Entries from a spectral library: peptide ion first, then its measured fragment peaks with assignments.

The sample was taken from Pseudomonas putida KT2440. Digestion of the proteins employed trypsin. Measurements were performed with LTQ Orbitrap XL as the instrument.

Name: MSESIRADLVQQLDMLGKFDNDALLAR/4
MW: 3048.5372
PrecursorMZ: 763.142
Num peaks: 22
543.3557 289 y5
610.3226 300 y11^2+
666.8633 307 y12^2+
732.3808 192 y13^2+
764.9162 519
789.8980 652 y14^2+
846.4406 514 y15^2+
887.4557 91 y8
890.4008 203 b8
901.4688 175 y24^3+
901.9518 80 y16-17^2+
965.9996 75 y17-17^2+
966.4933 182
973.5213 176 y26^3+
973.8333 539
974.1820 177
974.5033 295 y17^2+
1003.4816 785 b9
1034.5298 577 y9
1102.5560 999 b10
1219.6355 581 y11
1230.6003 91 b11
Posterior probability: 99%